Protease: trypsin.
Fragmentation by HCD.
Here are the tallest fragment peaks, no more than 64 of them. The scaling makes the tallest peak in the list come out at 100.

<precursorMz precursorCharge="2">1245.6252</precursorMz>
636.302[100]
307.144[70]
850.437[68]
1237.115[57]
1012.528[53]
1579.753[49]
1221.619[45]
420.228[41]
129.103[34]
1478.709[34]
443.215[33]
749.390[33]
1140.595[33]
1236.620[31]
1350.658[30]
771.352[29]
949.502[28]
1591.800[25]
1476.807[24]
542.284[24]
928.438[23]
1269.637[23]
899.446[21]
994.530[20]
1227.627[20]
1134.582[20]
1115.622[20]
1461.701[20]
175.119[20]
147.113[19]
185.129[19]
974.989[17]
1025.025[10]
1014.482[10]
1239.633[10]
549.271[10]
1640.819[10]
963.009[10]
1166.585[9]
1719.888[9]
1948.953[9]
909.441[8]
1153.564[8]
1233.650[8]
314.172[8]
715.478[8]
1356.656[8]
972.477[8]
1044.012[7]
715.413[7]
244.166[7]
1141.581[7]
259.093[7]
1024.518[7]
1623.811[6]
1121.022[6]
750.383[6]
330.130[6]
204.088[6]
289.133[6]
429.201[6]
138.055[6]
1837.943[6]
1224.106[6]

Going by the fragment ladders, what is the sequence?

The precursor, m/z 1245.6252 with charge state 2+, has neutral mass 2489.236 Da.

Start at 19.018 (water plus a proton) and follow the y series from the C-terminus:
y1 147.113: +128.095 = K
y2 307.144: +160.031 = C(+57.02)
y3 420.228: +113.084 = L/I
y4 549.271: +129.043 = E
y5 636.302: +87.031 = S
y6 749.390: +113.088 = L/I
y7 850.437: +101.047 = T
y8 949.502: +99.065 = V
y10 1134.582: +185.080 = tentatively A + N, or G + Q, order unknown
y11 1221.619: +87.037 = S
y12 1350.658: +129.039 = E
y13 1478.709: +128.051 = Q
y14 1591.800: +113.091 = L/I
y15 1719.888: +128.088 = K
y17 1948.953: +229.065 = tentatively D + N, order unknown
Spacing between the final y ion and MH+: 541.29 = unidentified residues

For the b series, read from the N-terminus and start from a proton (1.007):
b2 185.129: +184.122 = tentatively A + L/I, order unknown
b3 314.172: +129.043 = E
b4 443.215: +129.043 = E
b5 542.284: +99.069 = V
b7 771.352: +229.068 = tentatively D + N, order unknown
b8 899.446: +128.094 = K
b9 1012.528: +113.082 = L/I
b10 1140.595: +128.067 = Q
b11 1269.637: +129.042 = E
b12 1356.656: +87.019 = S
b 1640.819: +284.163 = tentatively Q + R, order unknown

The steps fix {184.122}EEV{229.068}KLQES{185.080}VTLSELC[Carbamidomethyl]K, where a mass stands for residues that they leave open. L stands for leucine or isoleucine, which have the same mass.

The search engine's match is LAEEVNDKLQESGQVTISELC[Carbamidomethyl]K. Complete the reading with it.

- LA: calculated 184.121, observed 184.122
- ND: calculated 229.070, observed 229.068
- GQ: calculated 185.080, observed 185.080
Calculated mass 2489.232 Da; observed 2489.236 Da.

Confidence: very high
Assignments: y5 636.302, y2 307.144, y7 850.437, precursor-NH3++ 1237.115, b9 1012.528, y11 1221.619, y3 420.228, y1-H2O 129.103, y13 1478.709, b4 443.215, y6 749.390, b10 1140.595, precursor-H2O++ 1236.620, y12 1350.658, b7 771.352, y8 949.502, y14 1591.800, b5 542.284, b11 1269.637, b8 899.446, b9-H2O 994.530, y10 1134.582, y13-NH3 1461.701, y1 147.113, b2 185.129, y17++ 974.989, y18++ M+1 1025.025, y4 549.271, b15 1640.819, y15 1719.888, y17 1948.953, y20++ 1153.564, b3 314.172, b12 1356.656, internal-EE 259.093, y18++ 1024.518, internal-AEE 330.130, y2-H2O 289.133, internal-AEEV 429.201